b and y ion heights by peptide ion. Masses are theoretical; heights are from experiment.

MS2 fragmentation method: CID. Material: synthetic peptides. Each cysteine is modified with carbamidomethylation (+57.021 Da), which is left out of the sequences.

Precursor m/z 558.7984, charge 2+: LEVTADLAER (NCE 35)
    175.119 , 20 <y1>
    243.134 , 579 <b2>
    304.162 , 90 <y2>
    342.202 , 200 <b3>
    375.199 , 130 <y3>
    437.735 , 120 <y8++>
    443.250 , 100 <b4>
    488.283 , 80 <y4>
    502.256 , 20 <y9++>
    514.287 , 140 <b5>
    603.310 , 300 <y5>
    629.314 , 40 <b6>
    674.347 , 300 <y6>
    742.398 , 60 <b7>
    775.394 , 679 <y7>
    813.435 , 50 <b8>
    874.463 , 999 <y8>
    942.478 , 30 <b9>
    1003.505 , 20 <y9>

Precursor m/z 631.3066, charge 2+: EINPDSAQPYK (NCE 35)
    243.134 , 320 <b2>
    310.176 , 20 <y2>
    357.177 , 290 <b3>
    407.229 , 460 <y3>
    453.222 , 120 <y8++>
    510.243 , 669 <y9++>
    535.287 , 70 <y4>
    566.785 , 60 <y10++>
    569.257 , 50 <b5>
    606.325 , 70 <y5>
    656.289 , 20 <b6>
    693.357 , 90 <y6>
    727.326 , 50 <b7>
    808.384 , 50 <y7>
    855.384 , 280 <b8>
    905.436 , 999 <y8>
    1019.479 , 759 <y9>
    1115.500 , 60 <b10>

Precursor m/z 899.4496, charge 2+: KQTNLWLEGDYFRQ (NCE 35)
    303.178 , 30 <y2>
    358.208 , 20 <b3>
    450.246 , 70 <y3>
    457.704 , 30 <y7++>
    472.251 , 10 <b4>
    585.336 , 90 <b5>
    613.309 , 679 <y4>
    720.849 , 20 <y11++>
    728.336 , 90 <y5>
    771.415 , 170 <b6>
    785.358 , 609 <y6>
    826.415 , 999 <b13++>
    835.402 , 190 <y13++>
    884.499 , 170 <b7>
    914.400 , 420 <y7>
    1013.541 , 250 <b8>
    1027.484 , 679 <y8>
    1070.563 , 30 <b9>
    1185.590 , 450 <b10>
    1213.564 , 789 <y9>
    1326.648 , 150 <y10>
    1348.653 , 40 <b11>
    1440.691 , 110 <y11>
    1495.722 , 40 <b12>
    1541.738 , 320 <y12>
    1651.823 , 20 <b13>
    1669.797 , 70 <y13>

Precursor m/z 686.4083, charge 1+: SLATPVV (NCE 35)
    217.155 , 10 <y2>
    314.207 , 999 <y3>
    373.208 , 90 <b4>
    415.255 , 140 <y4>
    470.261 , 30 <b5>
    486.292 , 60 <y5>
    569.329 , 310 <b6>

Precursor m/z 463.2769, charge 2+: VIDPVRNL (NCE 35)
    213.160 , 310 <b2>
    299.687 , 30 <y5++>
    328.187 , 360 <b3>
    357.201 , 150 <y6++>
    397.730 , 70 <b7++>
    402.246 , 20 <y3>
    413.743 , 20 <y7++>
    425.239 , 20 <b4>
    524.308 , 10 <b5>
    598.367 , 470 <y5>
    680.409 , 20 <b6>
    713.394 , 999 <y6>
    794.452 , 20 <b7>
    826.478 , 20 <y7>

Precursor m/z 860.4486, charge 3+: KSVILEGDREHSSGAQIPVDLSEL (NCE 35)
    348.177 , 10 <y3>
    576.288 , 20 <y5>
    632.836 , 20 <b11++>
    772.409 , 330 <y7>
    783.897 , 30 <b15++>
    842.462 , 40 <b8>
    847.926 , 110 <b16++>
    885.493 , 20 <y8>
    904.469 , 999 <b17++>
    955.466 , 10 <y18++>
    1002.529 , 160 <b19++>
    1019.987 , 10 <y19++>
    1060.043 , 190 <b20++>
    1116.585 , 230 <b21++>
    1160.101 , 120 <b22++>
    1182.606 , 20 <y22++>
    1224.622 , 50 <b23++>
    1226.122 , 60 <y23++>

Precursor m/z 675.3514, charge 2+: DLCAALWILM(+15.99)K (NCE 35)
    229.118 , 40 <b2>
    294.148 , 210 <y2>
    389.149 , 200 <b3>
    407.232 , 380 <y3>
    460.186 , 130 <b4>
    520.316 , 769 <y4>
    531.223 , 400 <b5>
    561.296 , 649 <y9++>
    617.838 , 30 <y10++>
    644.307 , 839 <b6>
    706.396 , 999 <y5>
    819.480 , 549 <y6>
    830.387 , 559 <b7>
    890.517 , 450 <y7>
    943.471 , 390 <b8>
    961.554 , 370 <y8>
    1056.555 , 260 <b9>
    1121.585 , 150 <y9>
    1203.590 , 320 <b10>

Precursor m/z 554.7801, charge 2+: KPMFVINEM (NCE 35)
    226.155 , 117 <b2>
    252.636 , 143 <b4++>
    279.101 , 584 <y2>
    357.195 , 143 <b3>
    393.144 , 246 <y3>
    415.733 , 480 <b7++>
    480.255 , 597 <b8++>
    504.264 , 285 <b4>
    506.228 , 208 <y4>
    603.332 , 480 <b5>
    605.296 , 143 <y5>
    716.416 , 739 <b6>
    752.365 , 39 <y6>
    830.459 , 999 <b7>
    883.405 , 39 <y7>
    959.502 , 571 <b8>

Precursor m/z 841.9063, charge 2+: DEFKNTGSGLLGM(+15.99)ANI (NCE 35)
    245.077 , 20 <b2>
    246.145 , 20 <y2>
    317.182 , 80 <y3>
    392.145 , 70 <b3>
    440.196 , 30 <b8++>
    464.217 , 40 <y4>
    520.240 , 70 <b4>
    521.239 , 410 <y5>
    634.323 , 589 <y6>
    646.337 , 40 <y13++>
    683.819 , 30 <b13++>
    719.872 , 380 <y14++>
    735.331 , 340 <b6>
    747.407 , 80 <y7>
    776.359 , 579 <b15++>
    784.393 , 60 <y15++>
    792.352 , 180 <b7>
    804.428 , 250 <y8>
    879.384 , 160 <b8>
    891.460 , 160 <y9>
    936.406 , 60 <b9>
    948.482 , 370 <y10>
    1049.490 , 649 <b10>
    1162.574 , 999 <b11>
    1163.573 , 549 <y12>
    1219.595 , 100 <b12>
    1291.667 , 100 <y13>
    1366.631 , 200 <b13>
    1437.668 , 180 <b14>
    1438.736 , 90 <y14>

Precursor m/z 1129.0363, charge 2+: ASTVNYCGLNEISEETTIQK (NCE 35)
    388.255 , 60 <y3>
    473.235 , 30 <b5>
    489.303 , 100 <y4>
    590.351 , 180 <y5>
    636.299 , 60 <b6>
    702.864 , 10 <y12++>
    719.393 , 230 <y6>
    796.329 , 60 <b7>
    811.391 , 30 <y14++>
    848.436 , 190 <y7>
    853.351 , 30 <b8>
    892.922 , 50 <y15++>
    935.468 , 999 <y8>
    949.944 , 220 <y16++>
    966.435 , 90 <b9>
    999.478 , 90 <y17++>
    1048.552 , 410 <y9>
    1050.002 , 130 <y18++>
    1080.478 , 70 <b10>
    1093.518 , 70 <y19++>
    1177.595 , 280 <y10>
    1209.521 , 150 <b11>
    1291.638 , 659 <y11>
    1322.604 , 240 <b12>
    1404.722 , 80 <y12>
    1409.637 , 40 <b13>
    1461.743 , 549 <y13>
    1538.679 , 50 <b14>
    1621.774 , 539 <y14>
    1667.722 , 60 <b15>
    1768.769 , 70 <b16>
    1784.837 , 180 <y15>
    1869.817 , 40 <b17>
    1898.880 , 190 <y16>
    1982.901 , 70 <b18>

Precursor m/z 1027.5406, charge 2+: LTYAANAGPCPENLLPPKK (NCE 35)
    372.261 , 60 <y3>
    449.239 , 20 <b4>
    469.313 , 999 <y4>
    520.277 , 30 <b5>
    582.397 , 90 <y5>
    634.320 , 20 <b6>
    646.855 , 40 <y11++>
    675.366 , 40 <y12++>
    695.481 , 30 <y6>
    705.357 , 60 <b7>
    710.884 , 20 <y13++>
    762.378 , 30 <b8>
    767.906 , 110 <y14++>
    803.424 , 100 <y15++>
    809.524 , 110 <y7>
    838.943 , 110 <y16++>
    859.431 , 20 <b9>
    920.475 , 170 <y17++>
    938.567 , 20 <y8>
    954.488 , 40 <b18++>
    970.999 , 60 <y18++>
    1019.461 , 200 <b10>
    1035.620 , 110 <y9>
    1195.650 , 30 <y10>
    1245.557 , 60 <b12>
    1292.703 , 460 <y11>
    1349.725 , 829 <y12>
    1359.600 , 40 <b13>
    1420.762 , 250 <y13>
    1472.684 , 90 <b14>
    1534.805 , 190 <y14>
    1585.768 , 589 <b15>
    1605.842 , 60 <y15>
    1676.879 , 20 <y16>
    1682.821 , 20 <b16>

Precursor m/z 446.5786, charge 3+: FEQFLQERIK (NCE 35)
    208.653 , 10 <y3++>
    277.118 , 230 <b2>
    337.203 , 20 <y5++>
    393.745 , 50 <y6++>
    405.177 , 30 <b3>
    416.298 , 20 <y3>
    467.279 , 160 <y7++>
    531.309 , 999 <y8++>
    539.769 , 20 <b8++>
    545.341 , 30 <y4>
    552.245 , 40 <b4>
    596.311 , 370 <b9++>
    665.329 , 20 <b5>
    673.399 , 30 <y5>

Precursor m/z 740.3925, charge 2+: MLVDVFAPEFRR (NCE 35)
    245.132 , 40 <b2>
    344.200 , 30 <b3>
    388.214 , 30 <y6++>
    459.227 , 60 <b4>
    461.748 , 50 <y7++>
    478.288 , 90 <y3>
    511.283 , 999 <y8++>
    558.296 , 20 <b5>
    568.796 , 70 <y9++>
    607.331 , 20 <y4>
    618.330 , 70 <y10++>
    674.872 , 30 <y11++>
    704.384 , 140 <y5>
    705.364 , 50 <b6>
    775.421 , 60 <y6>
    776.401 , 40 <b7>
    873.454 , 10 <b8>
    922.489 , 90 <y7>
    1002.496 , 20 <b9>
    1021.558 , 20 <y8>
    1136.585 , 30 <y9>
    1235.653 , 30 <y10>
    1305.666 , 80 <b11>

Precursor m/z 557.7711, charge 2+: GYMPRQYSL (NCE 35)
    219.134 , 70 <y2>
    221.092 , 110 <b2>
    352.133 , 130 <b3>
    382.197 , 90 <y3>
    447.729 , 529 <y7++>
    449.185 , 30 <b4>
    492.224 , 460 <b8++>
    510.256 , 20 <y4>
    529.260 , 130 <y8++>
    605.286 , 20 <b5>
    666.357 , 20 <y5>
    733.345 , 40 <b6>
    763.410 , 999 <y6>
    894.450 , 160 <y7>
    896.408 , 160 <b7>
    983.440 , 70 <b8>